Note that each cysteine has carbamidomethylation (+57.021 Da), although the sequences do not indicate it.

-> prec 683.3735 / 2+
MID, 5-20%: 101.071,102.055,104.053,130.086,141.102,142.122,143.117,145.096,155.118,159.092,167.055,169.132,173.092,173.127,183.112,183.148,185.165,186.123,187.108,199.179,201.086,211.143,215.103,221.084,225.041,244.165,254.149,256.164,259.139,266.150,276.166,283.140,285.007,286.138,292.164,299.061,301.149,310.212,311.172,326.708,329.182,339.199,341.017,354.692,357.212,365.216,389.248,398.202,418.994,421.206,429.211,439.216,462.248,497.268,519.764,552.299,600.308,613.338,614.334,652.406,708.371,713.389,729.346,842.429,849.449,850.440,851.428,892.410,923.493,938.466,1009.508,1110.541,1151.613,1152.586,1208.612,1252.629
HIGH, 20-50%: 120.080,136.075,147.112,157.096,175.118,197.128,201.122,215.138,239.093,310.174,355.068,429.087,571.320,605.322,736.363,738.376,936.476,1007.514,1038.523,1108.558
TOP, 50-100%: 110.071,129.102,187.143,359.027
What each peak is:
147.112	y1
310.174	y2
439.216	y3
552.299	y4
738.376	y5
923.493	y7
462.248	y7²⁺
1038.523	y8
519.764	y8²⁺
1151.613	y9
215.138	b2
129.102	y1-H2O
130.086	y1-NH3
292.164	y2-H2O
421.206	y3-H2O
849.449	y6-NH3
197.128	b2-H2O
310.212	b3-H2O
187.143	a2
286.138	internal LN(+0.98)G
301.149	internal N(+0.98)GK
429.211	internal WLE
102.055	imm(E)
136.075	imm(Y)
159.092	imm(W)
Best candidate: ITLN(+0.98)GKWLEYK
Reliability: 99%
Calculated monoisotopic mass: 1364.7340 Da; Source protein: Cyanate hydratase (cynS, A0A0K2GAS4); Protein positions: 134-144; Species: Nitrospira moscoviensis

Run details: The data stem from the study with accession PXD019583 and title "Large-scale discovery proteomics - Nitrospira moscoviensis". The analysed material came from Nitrospira moscoviensis. Sample conditions: run type: fraction series; strain: M-1; genome: NZ_CP011801.1; material: cells; medium: NOB mineral salts medium with nitrite; setting: membrane bioreactor, steady state; extract: soluble protein fraction, high pH reversed-phase fractionated; fraction: high pH fraction 6. enzyme=trypsin. Instrument: Q Exactive.